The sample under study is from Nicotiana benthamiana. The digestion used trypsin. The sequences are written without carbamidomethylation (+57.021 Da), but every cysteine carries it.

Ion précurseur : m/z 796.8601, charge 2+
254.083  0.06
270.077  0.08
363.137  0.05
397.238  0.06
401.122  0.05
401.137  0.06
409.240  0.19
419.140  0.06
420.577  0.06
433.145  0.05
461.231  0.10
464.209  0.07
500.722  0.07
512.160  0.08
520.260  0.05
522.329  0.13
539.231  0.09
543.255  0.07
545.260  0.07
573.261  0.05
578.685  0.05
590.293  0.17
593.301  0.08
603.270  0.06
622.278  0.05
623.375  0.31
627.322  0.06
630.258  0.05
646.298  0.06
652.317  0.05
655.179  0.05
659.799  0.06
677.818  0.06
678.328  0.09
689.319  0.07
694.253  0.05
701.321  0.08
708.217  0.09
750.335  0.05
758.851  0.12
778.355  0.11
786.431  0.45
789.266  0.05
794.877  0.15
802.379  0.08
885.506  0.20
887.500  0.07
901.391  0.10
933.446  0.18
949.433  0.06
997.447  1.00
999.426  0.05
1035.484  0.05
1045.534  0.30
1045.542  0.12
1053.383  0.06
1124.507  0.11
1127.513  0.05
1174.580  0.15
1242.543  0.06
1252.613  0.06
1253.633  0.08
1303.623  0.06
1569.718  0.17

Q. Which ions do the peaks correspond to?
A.
409.240  y3
419.140  b4
522.329  y4
623.375  y5
652.317  y10(2+)
708.217  b6
786.431  y6
789.266  b7-H2O
885.506  y7
1045.542  y8
1053.383  b9-H2O
1174.580  y9
1303.623  y10

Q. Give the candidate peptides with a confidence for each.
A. {"DSSEECVYTLYVK": "confident, 99%"}

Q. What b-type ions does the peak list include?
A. b4 and b6.

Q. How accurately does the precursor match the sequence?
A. -1.2 ppm, based on a calculated m/z of 796.8611.

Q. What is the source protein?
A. Lipoxygenase homology domain-containing protein 1-like (LOC104242300, A0A1U7XUE2, Nicotiana sylvestris), residues 23 to 35; the same sequence is also encoded elsewhere (other genes: 1).